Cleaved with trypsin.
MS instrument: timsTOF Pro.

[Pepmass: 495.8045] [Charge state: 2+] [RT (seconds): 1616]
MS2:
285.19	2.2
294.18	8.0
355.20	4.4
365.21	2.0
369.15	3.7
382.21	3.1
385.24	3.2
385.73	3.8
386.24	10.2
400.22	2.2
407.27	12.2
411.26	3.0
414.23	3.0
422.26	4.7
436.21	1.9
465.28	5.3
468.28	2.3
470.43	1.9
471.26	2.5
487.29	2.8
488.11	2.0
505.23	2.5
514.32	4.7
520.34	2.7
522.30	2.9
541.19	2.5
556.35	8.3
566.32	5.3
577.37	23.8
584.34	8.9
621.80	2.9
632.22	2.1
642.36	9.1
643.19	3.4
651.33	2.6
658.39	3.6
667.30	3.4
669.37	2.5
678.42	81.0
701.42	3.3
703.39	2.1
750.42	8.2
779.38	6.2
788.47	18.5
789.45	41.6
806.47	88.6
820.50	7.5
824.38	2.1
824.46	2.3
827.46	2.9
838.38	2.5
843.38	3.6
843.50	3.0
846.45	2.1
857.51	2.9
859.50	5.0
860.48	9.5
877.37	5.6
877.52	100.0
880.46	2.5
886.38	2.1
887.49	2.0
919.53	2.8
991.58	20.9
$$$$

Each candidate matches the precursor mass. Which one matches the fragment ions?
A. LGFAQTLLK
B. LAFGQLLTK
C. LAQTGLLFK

LAQTGLLFK (C). How many b and y ions match? 2 for A, 2 for B and 10 for C.

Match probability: 0.99
Fragment ions:
ion	m/z
a3	285.19
y2	294.18
internal TGLL	385.24
a4	386.24
internal QTGL	400.22
y3	407.27
b4	414.23
b5	471.26
p-NH3++	487.29
y4	520.34
a6	556.35
b6-H2O	566.32
y5	577.37
b6	584.34
y6	678.42
y7-H2O	788.47
y7-NH3	789.45
y7	806.47
b8-NH3	827.46
y8-H2O	859.50
y8-NH3	860.48
y8	877.52